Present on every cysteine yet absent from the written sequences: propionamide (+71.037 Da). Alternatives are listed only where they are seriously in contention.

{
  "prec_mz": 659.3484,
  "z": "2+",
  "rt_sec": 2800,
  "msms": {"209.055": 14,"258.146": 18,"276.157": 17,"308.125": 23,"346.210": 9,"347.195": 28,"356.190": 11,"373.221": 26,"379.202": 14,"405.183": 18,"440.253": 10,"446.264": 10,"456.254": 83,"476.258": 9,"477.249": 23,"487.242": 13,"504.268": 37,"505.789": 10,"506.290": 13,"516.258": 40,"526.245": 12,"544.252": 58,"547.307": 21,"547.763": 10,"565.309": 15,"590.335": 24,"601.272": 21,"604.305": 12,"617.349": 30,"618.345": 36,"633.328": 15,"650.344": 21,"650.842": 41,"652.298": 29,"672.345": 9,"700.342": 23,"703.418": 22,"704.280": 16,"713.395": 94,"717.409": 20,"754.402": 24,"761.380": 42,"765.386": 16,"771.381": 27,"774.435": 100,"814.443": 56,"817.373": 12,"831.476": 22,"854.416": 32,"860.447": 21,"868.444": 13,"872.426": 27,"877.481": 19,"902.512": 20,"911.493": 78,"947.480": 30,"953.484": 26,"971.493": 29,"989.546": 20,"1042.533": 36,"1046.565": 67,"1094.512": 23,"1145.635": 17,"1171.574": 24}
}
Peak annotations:
ion	m/z
b2	209.055
y2-H2O	258.146
y2	276.157
b3	308.125
y3	347.195
y4	446.264
y9(2+)	456.254
b10-H2O(2+)	477.249
y10(2+)	505.789
a5	516.258
b5-H2O	526.245
b5	544.252
y5	547.307
b6	601.272
y6	618.345
prec-H2O(2+)	650.344
a7	672.345
b7	700.342
y7	717.409
b8	771.381
y8	774.435
b9-H2O	854.416
b9	872.426
y9	911.493
b10-H2O	953.484
b10	971.493
b11	1042.533
b12	1171.574
Assignment: EGVVHGVATVAEK with a sodium ion in place of a proton (+21.982 Da); the site is not settled
Match probability: 90%

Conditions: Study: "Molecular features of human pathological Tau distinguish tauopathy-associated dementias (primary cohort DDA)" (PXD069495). Sample origin: Homo sapiens. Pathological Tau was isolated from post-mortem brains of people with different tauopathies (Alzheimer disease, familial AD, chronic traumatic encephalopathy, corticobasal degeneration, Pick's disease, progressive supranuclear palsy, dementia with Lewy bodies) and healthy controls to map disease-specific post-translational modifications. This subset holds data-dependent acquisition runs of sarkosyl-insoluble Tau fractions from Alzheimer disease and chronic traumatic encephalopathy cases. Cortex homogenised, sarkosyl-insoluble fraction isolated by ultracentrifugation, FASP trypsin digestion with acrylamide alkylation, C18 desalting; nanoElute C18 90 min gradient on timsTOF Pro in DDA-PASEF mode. Conditions of this sample: material: cerebral cortex; clinical group: chronic traumatic encephalopathy; extract: sarkosyl-insoluble fraction. Peptides were produced with trypsin as the protease. The experiment used timsTOF Pro as its mass spectrometer.